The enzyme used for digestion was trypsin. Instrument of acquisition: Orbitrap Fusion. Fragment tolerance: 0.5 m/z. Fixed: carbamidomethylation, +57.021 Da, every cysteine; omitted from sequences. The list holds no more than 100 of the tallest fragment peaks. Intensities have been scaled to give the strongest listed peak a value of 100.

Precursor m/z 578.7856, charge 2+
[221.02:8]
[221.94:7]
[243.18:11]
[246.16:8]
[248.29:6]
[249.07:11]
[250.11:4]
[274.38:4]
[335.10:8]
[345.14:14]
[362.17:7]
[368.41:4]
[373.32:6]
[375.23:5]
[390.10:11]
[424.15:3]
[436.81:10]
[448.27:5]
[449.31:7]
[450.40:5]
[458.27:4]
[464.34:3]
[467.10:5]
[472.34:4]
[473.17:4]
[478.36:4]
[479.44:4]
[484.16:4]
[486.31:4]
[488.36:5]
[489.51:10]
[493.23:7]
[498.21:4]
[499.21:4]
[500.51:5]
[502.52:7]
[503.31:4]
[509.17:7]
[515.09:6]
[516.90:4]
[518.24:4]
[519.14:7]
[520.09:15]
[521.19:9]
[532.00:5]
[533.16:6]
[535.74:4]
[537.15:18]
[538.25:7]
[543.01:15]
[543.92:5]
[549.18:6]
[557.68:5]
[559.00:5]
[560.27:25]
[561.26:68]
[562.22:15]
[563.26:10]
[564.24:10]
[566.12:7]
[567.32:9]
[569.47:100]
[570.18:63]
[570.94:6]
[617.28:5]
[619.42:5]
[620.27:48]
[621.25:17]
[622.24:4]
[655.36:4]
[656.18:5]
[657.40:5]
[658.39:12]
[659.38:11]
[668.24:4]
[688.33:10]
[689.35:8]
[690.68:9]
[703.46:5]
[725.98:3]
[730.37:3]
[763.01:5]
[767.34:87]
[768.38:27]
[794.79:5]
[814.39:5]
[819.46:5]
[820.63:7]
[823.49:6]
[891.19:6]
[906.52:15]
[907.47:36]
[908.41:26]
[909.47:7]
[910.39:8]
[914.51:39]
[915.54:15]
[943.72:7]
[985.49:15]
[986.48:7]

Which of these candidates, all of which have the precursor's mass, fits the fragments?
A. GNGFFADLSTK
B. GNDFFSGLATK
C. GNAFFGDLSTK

Chosen: C (GNAFFGDLSTK). Number of matched b and y ions: 8 for A, 7 for B and 13 for C.

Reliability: 99%
Interpreted peaks:
- 569.47: precursor-H2O++
- 767.34: y7+
- 620.27: y6+
- 914.51: y8+
- 768.38: y7+ M+1
- 537.15: b5+
- 621.25: y6+ M+1
- 520.09: b5-NH3+
- 985.49: y9+
- 915.54: y8+ M+1
- 390.10: b4+
- 243.18: b3+
- 563.26: y5+
- 335.10: y3+
- 362.17: a4+
- 538.25: b5+ M+1
- 986.48: y9+ M+1
- 448.27: y4+